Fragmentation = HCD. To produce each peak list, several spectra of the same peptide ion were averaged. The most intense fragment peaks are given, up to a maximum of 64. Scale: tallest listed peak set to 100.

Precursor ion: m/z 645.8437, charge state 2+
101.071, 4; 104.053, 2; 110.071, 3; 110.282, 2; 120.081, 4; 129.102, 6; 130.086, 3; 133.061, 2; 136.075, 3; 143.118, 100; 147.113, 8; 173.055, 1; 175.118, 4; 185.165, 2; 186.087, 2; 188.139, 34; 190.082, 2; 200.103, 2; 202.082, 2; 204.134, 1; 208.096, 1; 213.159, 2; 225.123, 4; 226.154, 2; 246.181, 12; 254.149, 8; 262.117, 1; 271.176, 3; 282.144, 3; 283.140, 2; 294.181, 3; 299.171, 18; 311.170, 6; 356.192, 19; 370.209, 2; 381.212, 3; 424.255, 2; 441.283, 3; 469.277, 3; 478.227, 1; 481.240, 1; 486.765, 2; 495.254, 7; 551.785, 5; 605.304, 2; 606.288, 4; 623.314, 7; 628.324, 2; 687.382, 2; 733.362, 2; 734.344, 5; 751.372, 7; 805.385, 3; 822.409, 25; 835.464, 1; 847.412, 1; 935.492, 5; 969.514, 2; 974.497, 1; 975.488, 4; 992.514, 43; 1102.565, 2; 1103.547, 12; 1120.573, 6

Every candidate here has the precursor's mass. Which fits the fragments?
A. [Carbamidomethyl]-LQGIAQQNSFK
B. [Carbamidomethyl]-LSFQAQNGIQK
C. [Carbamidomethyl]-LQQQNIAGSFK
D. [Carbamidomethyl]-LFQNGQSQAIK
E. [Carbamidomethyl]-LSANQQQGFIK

A
Matched fragment ions of the b and y series: 13 for A, 3 for B, 6 for C, 2 for D and 2 for E.

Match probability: 99%
Peaks accounted for: [(143.118, "a(1)"), (992.514, "y(9)"), (822.409, "y(7)"), (356.192, "b(3)"), (299.171, "b(2)"), (1103.547, "y(10)-NH3"), (147.113, "y(1)"), (495.254, "y(4)"), (623.314, "y(5)"), (751.372, "y(6)"), (129.102, "y(1)-H2O"), (1120.573, "y(10)"), (935.492, "y(8)"), (734.344, "y(6)-NH3"), (551.785, "y(10)-H2O^2"), (975.488, "y(9)-NH3"), (606.288, "y(5)-NH3"), (101.071, "Imm-Q"), (120.081, "Imm-F"), (381.212, "y(3)"), (271.176, "a(2)"), (130.086, "y(1)-NH3"), (294.181, "y(2)"), (805.385, "y(7)-NH3"), (441.283, "a(4)"), (282.144, "b(2)-NH3"), (469.277, "b(4)"), (200.103, "int. AQ"), (186.087, "int. QG"), (202.082, "int. NS"), (1102.565, "y(10)-H2O"), (605.304, "y(5)-H2O"), (733.362, "y(6)-H2O"), (370.209, "int. QGIA"), (478.227, "y(4)-NH3"), (974.497, "y(9)-H2O")]